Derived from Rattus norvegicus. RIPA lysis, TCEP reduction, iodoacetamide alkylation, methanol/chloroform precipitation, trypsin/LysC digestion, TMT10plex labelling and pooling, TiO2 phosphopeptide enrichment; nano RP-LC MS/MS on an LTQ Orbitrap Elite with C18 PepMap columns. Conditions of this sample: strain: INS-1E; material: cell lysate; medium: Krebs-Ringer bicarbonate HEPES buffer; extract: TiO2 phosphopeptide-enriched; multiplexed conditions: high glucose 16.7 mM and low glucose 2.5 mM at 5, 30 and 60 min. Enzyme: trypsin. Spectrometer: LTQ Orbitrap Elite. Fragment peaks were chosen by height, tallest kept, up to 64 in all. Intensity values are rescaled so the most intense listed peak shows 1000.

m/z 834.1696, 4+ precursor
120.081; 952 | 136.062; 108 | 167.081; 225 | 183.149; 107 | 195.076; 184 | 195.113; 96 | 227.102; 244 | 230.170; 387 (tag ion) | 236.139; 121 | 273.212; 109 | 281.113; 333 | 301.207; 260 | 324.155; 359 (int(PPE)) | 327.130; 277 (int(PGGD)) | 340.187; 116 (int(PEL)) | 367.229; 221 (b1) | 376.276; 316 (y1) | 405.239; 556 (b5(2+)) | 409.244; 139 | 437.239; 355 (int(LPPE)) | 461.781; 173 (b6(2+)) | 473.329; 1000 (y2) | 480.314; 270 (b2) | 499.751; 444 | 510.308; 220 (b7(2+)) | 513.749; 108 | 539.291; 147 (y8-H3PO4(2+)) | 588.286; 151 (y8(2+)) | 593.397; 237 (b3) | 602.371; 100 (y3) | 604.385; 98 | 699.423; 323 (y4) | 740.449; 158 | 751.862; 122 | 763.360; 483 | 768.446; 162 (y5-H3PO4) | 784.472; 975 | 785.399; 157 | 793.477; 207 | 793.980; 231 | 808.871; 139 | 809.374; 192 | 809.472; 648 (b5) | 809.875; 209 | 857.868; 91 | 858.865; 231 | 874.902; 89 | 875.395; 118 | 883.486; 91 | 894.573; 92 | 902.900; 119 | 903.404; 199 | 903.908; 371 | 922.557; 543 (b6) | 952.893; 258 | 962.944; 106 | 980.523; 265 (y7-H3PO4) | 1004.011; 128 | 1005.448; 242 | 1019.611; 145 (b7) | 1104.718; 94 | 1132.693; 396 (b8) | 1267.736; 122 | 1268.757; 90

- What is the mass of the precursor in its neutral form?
  The expression (m/z − 1.00728) × 4 evaluates to 3332.649 Da.

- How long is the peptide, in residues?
  A total of 26 residues.

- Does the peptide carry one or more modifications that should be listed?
  Yes; a TMT 6/10/11-plex tag on the N-terminus, phosphorylation on S18, phosphorylation on S22 and a TMT 6/10/11-plex tag on K26.

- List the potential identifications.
  [TMT6plex]-HLLTDLPLPPELPGGDPS[Phospho]PPDS[Phospho]PEPK[TMT6plex]
How sure: 0.99

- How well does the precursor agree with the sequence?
  The m/z should be 834.1670 in theory, so the error is +3.1 ppm.

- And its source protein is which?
  Cyclin-dependent kinase 12 (Cdk12, Q3MJK5), residues 660 to 685.

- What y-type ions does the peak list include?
  y1, y2, y3, y4 and y8.